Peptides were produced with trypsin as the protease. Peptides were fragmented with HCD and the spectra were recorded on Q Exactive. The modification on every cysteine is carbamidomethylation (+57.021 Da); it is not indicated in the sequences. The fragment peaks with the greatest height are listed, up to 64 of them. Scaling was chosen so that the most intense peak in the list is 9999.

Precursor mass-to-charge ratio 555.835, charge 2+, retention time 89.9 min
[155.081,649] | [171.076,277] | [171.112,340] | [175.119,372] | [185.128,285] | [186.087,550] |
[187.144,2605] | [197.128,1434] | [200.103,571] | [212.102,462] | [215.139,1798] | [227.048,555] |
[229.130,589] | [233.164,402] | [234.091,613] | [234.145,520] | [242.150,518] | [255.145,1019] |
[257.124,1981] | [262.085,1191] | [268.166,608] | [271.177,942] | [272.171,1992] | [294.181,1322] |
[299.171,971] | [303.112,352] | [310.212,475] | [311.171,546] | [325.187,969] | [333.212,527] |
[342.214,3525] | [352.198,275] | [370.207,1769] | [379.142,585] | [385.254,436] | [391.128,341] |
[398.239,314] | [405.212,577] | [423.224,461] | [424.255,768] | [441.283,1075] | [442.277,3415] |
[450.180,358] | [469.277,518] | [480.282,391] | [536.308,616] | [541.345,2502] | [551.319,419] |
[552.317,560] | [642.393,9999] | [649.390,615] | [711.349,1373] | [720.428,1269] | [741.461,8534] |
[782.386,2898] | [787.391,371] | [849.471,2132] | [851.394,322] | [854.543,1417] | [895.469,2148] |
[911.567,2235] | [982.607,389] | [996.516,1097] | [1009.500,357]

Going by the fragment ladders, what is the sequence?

The neutral mass is 1109.655 Da for the 2+ precursor at m/z 555.835.

Start at 19.018 (water plus a proton) and follow the y series from the C-terminus:
y1 175.119: +156.101 = R
y2 272.171: +97.052 = P
y3 385.254: +113.083 = L/I
y4 442.277: +57.023 = G
y5 541.345: +99.068 = V
y6 642.393: +101.048 = T
y7 741.461: +99.068 = V
y8 854.543: +113.082 = L/I
y9 911.567: +57.024 = G
y10 982.607: +71.040 = A
The whole peptide (MH+) lies 128.06 above the last y ion, matching a gap consistent with Q, or A + G

With a proton (1.007) as the starting point, the b ladder from the N-terminus reads:
b? 200.103: +199.096 = a gap consistent with A + Q
b? 257.124: +57.021 = G
b? 370.207: +113.083 = L/I
b? 469.277: +99.070 = V

Putting the steps together: <gap 128.06>AGLVTVGLPR. This is not a full sequence. L is written for L/I.

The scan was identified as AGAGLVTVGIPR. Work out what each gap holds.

Gap 128.06 -> AG (128.059)
Peptide mass: 1109.656 Da (calculated).

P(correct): 99%
Fragment matches:
| m/z | ion |
|---|---|
| 171.11 | GL internal |
| 175.12 | y1 |
| 186.09 | GAG internal |
| 200.10 | b3 |
| 229.13 | a4 |
| 242.15 | AGL internal |
| 255.15 | y2-NH3 |
| 257.12 | b4 |
| 268.17 | GIP internal |
| 272.17 | y2 |
| 299.17 | GAGL internal |
| 342.21 | a5 |
| 352.20 | b5-H2O |
| 370.21 | b5 |
| 385.25 | y3 |
| 441.28 | a6 |
| 442.28 | y4 |
| 469.28 | b6 |
| 541.35 | y5 |
| 552.32 | b7-H2O |
| 642.39 | y6 |
| 741.46 | y7 |
| 854.54 | y8 |
| 911.57 | y9 |
| 982.61 | y10 |
Looks chimeric with: ITIACAFVSK [z=2] - b2 215.14, y2 234.15, y3 333.21, y4 480.28, y5 551.32, y6 711.35, y7 782.39, y8 895.47, y9 996.52